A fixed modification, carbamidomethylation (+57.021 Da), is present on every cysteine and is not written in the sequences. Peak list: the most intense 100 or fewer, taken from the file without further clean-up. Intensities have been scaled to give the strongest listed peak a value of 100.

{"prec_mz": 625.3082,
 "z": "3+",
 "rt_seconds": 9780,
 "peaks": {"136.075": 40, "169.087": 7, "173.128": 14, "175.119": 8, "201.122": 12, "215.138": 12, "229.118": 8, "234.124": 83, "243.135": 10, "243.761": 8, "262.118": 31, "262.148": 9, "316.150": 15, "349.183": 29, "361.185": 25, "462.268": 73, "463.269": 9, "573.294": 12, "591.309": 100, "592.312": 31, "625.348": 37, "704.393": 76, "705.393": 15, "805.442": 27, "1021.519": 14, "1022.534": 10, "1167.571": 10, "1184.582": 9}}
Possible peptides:
* NFVESLYDTTLELSSR - firm
Precursor error: -4.1 ppm
Matched intensity: 90%
Backbone bonds with an ion: 11 of 15
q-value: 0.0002
Protein's organism: Mus musculus
Precursor neutral mass: 1872.903 Da
Peak assignments: 136.08 Imm-Y, 173.13 int SL-CO, 175.12 y_1, 201.12 int SL, 215.14 int TL, 229.12 int VE, 234.12 a_2, 243.14 int LE, 262.12 b_2, 262.15 y_2, 316.15 int VES, 349.18 y_3, 361.19 b_3, 462.27 y_4, 463.27 y_4 isotope, 573.29 y_5-H2O, 591.31 y_5, 592.31 y_5 isotope, 704.39 y_6, 705.39 y_6 isotope, 805.44 y_7, 1021.52 y_9, 1184.58 y_10

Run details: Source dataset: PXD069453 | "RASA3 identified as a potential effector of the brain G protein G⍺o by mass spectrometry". The biological source of the sample is Mus musculus. Digestion of the proteins employed trypsin. Note that the instrument was Q Exactive Plus.